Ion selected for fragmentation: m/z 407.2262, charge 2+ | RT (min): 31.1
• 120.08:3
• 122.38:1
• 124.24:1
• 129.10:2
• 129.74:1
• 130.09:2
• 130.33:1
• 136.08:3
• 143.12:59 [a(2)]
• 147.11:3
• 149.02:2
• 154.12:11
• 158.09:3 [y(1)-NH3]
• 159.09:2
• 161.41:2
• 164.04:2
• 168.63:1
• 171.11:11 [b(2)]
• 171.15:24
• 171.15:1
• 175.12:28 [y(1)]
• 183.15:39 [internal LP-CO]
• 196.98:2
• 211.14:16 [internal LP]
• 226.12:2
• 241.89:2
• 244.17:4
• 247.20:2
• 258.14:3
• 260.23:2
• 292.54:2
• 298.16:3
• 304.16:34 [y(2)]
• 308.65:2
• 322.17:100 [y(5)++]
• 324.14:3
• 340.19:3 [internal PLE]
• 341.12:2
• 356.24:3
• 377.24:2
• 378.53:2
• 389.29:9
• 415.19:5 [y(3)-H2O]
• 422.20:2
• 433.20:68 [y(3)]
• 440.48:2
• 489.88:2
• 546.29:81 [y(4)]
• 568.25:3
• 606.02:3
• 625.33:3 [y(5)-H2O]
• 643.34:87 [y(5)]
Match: GLPLEER
Estimated confidence: near certain
PTMs: none | Molecular formula: C35H60N10O12 | Monoisotopic mass: 812.4392 Da | Mass error: -1.7 ppm | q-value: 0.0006 | Species: Candidatus Thiodictyon | Observed mass: 812.438 Da | Residues whose order the peaks leave open: G1-L2

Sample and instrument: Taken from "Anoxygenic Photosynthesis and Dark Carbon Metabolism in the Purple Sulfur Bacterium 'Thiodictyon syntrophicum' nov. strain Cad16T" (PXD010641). In terms of species, the sample is from Candidatus Thiodictyon syntrophicum str. Cad16. The sample: strain: Cad16T; genome: GCA_002813775.1; material: cells from in situ dialysis bag culture; medium: autotrophic Pfennig's medium II; setting: Lake Cadagno chemocline, in situ. The peptides come from proteins digested with trypsin. Tandem mass spectra were obtained on Q Exactive by means of HCD fragmentation.